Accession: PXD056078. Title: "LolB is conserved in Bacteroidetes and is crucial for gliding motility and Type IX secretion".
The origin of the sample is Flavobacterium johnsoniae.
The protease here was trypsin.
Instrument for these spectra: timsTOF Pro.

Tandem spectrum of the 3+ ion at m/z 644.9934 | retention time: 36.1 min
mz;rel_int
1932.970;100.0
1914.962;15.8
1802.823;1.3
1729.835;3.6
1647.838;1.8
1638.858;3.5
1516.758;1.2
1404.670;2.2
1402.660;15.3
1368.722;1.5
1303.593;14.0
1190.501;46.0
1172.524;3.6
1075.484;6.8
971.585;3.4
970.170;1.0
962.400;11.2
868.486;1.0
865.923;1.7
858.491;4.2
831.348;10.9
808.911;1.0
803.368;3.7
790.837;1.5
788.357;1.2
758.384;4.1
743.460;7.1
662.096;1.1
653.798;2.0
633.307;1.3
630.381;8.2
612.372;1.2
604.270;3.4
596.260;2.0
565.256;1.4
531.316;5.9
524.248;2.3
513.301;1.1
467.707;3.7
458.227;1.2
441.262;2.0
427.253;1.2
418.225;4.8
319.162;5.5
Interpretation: MYNRHEMLDIVIVDGK [almost certain]
Modifications: none
Elemental formula: C84H137N23O25S2
Calculated mass: 1931.9597 Da
Bonds covered: 11 of 15
Species: Flavobacterium johnsoniae
Peaks accounted for: 319.162 is y3; 418.225 is y4; 427.253 is int(VIVD); 513.301 is y5-H2O; 531.316 is y5; 565.256 is b4; 612.372 is y6-H2O; 630.381 is y6; 743.460 is y7; 758.384 is b12++; 831.348 is b6; 858.491 is y8; 962.400 is b7; 971.585 is y9; 1075.484 is b8; 1190.501 is b9; 1303.593 is b10; 1368.722 is y12; 1402.660 is b11; 1638.858 is y14; 1729.835 is b14; 1932.970 is precursor